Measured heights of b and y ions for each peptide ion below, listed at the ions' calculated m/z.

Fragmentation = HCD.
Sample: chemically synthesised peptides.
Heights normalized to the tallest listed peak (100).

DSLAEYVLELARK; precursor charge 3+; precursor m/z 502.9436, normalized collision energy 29
mz 147.113 intens 3 (y1)
mz 203.066 intens 19 (b2)
mz 316.150 intens 5 (b3)
mz 374.251 intens 7 (y3)
mz 387.187 intens 4 (b4)
mz 414.769 intens 7 (y7^2+)
mz 487.335 intens 11 (y4)
mz 496.300 intens 18 (y8^2+)
mz 560.822 intens 34 (y9^2+)
mz 596.340 intens 100 (y10^2+)
mz 616.378 intens 23 (y5)
mz 652.882 intens 41 (y11^2+)
mz 729.462 intens 34 (y6)
mz 828.530 intens 14 (y7)
mz 991.594 intens 12 (y8)
mz 1120.636 intens 4 (y9)

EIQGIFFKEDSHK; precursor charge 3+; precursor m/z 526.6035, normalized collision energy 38
mz 147.113 intens 48 (y1)
mz 243.134 intens 8 (b2)
mz 284.172 intens 41 (y2)
mz 371.204 intens 57 (y3)
mz 372.188 intens 22 (y6^2+)
mz 445.722 intens 33 (y7^2+)
mz 486.231 intens 35 (y4)
mz 519.256 intens 53 (y8^2+)
mz 575.798 intens 3 (y9^2+)
mz 604.303 intens 22 (b10^2+)
mz 615.273 intens 89 (y5)
mz 668.338 intens 9 (y11^2+)
mz 716.349 intens 13 (b12^2+)
mz 743.368 intens 100 (y6)
mz 890.437 intens 83 (y7)
mz 1037.505 intens 55 (y8)
mz 1150.589 intens 3 (y9)

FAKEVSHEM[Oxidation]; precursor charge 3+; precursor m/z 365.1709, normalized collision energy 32
mz 166.053 intens 51 (y1)
mz 219.113 intens 17 (b2)
mz 238.629 intens 3 (b4^2+)
mz 295.096 intens 31 (y2)
mz 347.208 intens 8 (b3)
mz 400.208 intens 6 (b7^2+)
mz 432.155 intens 80 (y3)
mz 438.200 intens 33 (y7^2+)
mz 473.719 intens 10 (y8^2+)
mz 476.250 intens 45 (b4)
mz 519.187 intens 100 (y4)
mz 575.319 intens 4 (b5)
mz 618.255 intens 44 (y5)
mz 662.351 intens 9 (b6)
mz 747.298 intens 76 (y6)
mz 875.393 intens 3 (y7)

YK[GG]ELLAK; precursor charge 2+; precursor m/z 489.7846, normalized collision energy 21
mz 147.113 intens 49 (y1)
mz 218.150 intens 50 (y2)
mz 331.234 intens 22 (y3)
mz 406.208 intens 36 (b2)
mz 408.253 intens 18 (y6^2+)
mz 444.318 intens 19 (y4)
mz 535.251 intens 14 (b3)
mz 573.361 intens 100 (y5)
mz 648.335 intens 17 (b4)
mz 761.419 intens 54 (b5)
mz 815.499 intens 32 (y6)
mz 832.456 intens 58 (b6)

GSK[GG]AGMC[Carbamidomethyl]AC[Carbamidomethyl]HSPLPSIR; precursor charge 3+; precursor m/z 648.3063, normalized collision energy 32
mz 175.119 intens 19 (y1)
mz 387.199 intens 17 (b3)
mz 458.236 intens 6 (b4)
mz 472.288 intens 36 (y4)
mz 533.777 intens 8 (y9^2+)
mz 569.295 intens 6 (y10^2+)
mz 649.311 intens 34 (y11^2+)
mz 682.425 intens 100 (y6)
mz 714.831 intens 11 (y12^2+)
mz 743.342 intens 53 (y13^2+)
mz 769.457 intens 60 (y7)
mz 778.860 intens 68 (y14^2+)
mz 906.516 intens 34 (y8)
mz 1066.546 intens 15 (y9)
mz 1137.583 intens 10 (y10)

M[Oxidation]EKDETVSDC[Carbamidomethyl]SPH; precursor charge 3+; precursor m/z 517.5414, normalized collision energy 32
mz 156.077 intens 20 (y1)
mz 250.600 intens 4 (y4^2+)
mz 253.130 intens 67 (y2)
mz 277.085 intens 4 (b2)
mz 308.113 intens 2 (y5^2+)
mz 340.162 intens 12 (y3)
mz 351.629 intens 12 (y6^2+)
mz 375.652 intens 11 (b6^2+)
mz 401.163 intens 2 (y7^2+)
mz 405.180 intens 5 (b3)
mz 425.187 intens 2 (b7^2+)
mz 468.703 intens 3 (b8^2+)
mz 500.192 intens 36 (y4)
mz 520.207 intens 7 (b4)
mz 615.219 intens 27 (y5)
mz 649.250 intens 12 (b5)
mz 702.251 intens 100 (y6)
mz 750.297 intens 49 (b6)
mz 801.320 intens 10 (y7)
mz 849.366 intens 7 (b7)

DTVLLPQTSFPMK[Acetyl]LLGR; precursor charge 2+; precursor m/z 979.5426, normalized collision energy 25
mz 232.140 intens 1 (y2)
mz 316.150 intens 17 (b3)
mz 345.224 intens 1 (y3)
mz 429.234 intens 43 (b4)
mz 542.318 intens 17 (b5)
mz 708.887 intens 46 (y12^2+)
mz 765.429 intens 13 (y13^2+)
mz 821.971 intens 1 (y14^2+)
mz 856.507 intens 10 (y7)
mz 868.477 intens 1 (b8)
mz 1003.576 intens 6 (y8)
mz 1090.608 intens 7 (y9)
mz 1191.655 intens 8 (y10)
mz 1416.767 intens 100 (y12)
mz 1529.851 intens 5 (y13)